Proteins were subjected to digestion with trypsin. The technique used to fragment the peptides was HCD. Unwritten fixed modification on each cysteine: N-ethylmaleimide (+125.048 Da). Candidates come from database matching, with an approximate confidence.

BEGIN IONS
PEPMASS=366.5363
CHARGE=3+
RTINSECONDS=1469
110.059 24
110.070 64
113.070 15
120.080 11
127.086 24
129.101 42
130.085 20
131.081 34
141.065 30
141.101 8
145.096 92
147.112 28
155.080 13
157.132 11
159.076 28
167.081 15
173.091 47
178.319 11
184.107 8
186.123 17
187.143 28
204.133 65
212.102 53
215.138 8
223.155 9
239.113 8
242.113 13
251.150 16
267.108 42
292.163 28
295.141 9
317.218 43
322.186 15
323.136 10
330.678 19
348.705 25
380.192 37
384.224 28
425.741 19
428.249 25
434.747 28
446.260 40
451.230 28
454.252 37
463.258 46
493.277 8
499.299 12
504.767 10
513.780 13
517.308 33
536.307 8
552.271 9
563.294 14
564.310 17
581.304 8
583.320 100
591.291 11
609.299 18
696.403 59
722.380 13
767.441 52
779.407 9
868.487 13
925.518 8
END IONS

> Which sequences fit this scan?
ATGTALHEIGK
Confidence in the match: 99%

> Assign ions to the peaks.
110.070 [imm(H)], 129.101 [y1-H2O], 130.085 [y1-NH3], 131.081 [int. TG-CO], 141.065 [int. TG-H2O], 145.096 [a2], 147.112 [y1], 155.080 [b2-H2O], 159.076 [int. TG], 173.091 [b2], 186.123 [y2-H2O], 204.133 [y2], 212.102 [b3-H2O], 223.155 [int. LH-CO], 239.113 [int. HE-CO], 251.150 [int. LH], 267.108 [int. HE], 292.163 [y5++], 317.218 [y3], 322.186 [int. ALH], 348.705 [y6++], 380.192 [int. LHE], 384.224 [y7++], 425.741 [y8-H2O++], 428.249 [y4-H2O], 434.747 [y8++], 446.260 [y4], 451.230 [int. ALHE], 454.252 [y9-H2O++], 463.258 [y9++], 493.277 [int. LHEI], 513.780 [y10++], 583.320 [y5], 696.403 [y6], 767.441 [y7], 868.487 [y8]

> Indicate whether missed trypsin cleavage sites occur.
No, none.